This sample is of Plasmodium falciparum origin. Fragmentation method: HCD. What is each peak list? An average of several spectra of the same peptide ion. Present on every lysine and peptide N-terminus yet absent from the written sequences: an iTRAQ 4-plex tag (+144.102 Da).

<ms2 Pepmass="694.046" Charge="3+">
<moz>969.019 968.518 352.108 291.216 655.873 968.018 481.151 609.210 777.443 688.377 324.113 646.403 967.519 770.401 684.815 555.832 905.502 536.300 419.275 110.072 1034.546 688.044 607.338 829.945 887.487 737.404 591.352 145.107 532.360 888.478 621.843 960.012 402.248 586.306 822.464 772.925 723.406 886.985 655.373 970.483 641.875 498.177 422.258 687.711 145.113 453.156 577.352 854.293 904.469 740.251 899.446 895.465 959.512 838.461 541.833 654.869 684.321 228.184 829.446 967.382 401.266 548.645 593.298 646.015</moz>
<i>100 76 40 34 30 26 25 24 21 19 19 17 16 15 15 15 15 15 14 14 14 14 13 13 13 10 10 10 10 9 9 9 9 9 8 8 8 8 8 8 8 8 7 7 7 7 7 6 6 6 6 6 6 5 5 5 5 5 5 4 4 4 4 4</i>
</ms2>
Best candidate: YEKEKAEYANMK
ID confidence: confident, 99%
PTMs: only the fixed ones
Elemental formula: C82[13C]12H150N20[15N]4O26S
Monoisotopic mass: 2079.1158 Da
Cleavages seen: 10 of 11
Residues whose order the peaks leave open: K3-E4
Identified fragments:
| m/z | ion |
|---|---|
| 291.216 | y1 |
| 422.258 | y2 |
| 536.300 | y3 |
| 607.338 | y4 |
| 770.401 | y5 |
| 899.446 | y6 |
| 970.483 | y7 |
| 621.843 | y8²⁺ |
| 822.464 | y10²⁺ |
| 548.645 | y10³⁺ |
| 886.985 | y11²⁺ |
| 838.461 | b4 |
| 555.832 | b5²⁺ |
| 591.352 | b6²⁺ |
| 655.873 | b7²⁺ |
| 737.404 | b8²⁺ |
| 772.925 | b9²⁺ |
| 829.945 | b10²⁺ |
| 895.465 | b11²⁺ |
| 688.044 | parent-H2O³⁺ |
| 688.377 | parent-NH3³⁺ |
| 145.107 | whole tag |
| 887.487 | y11²⁺ isotope |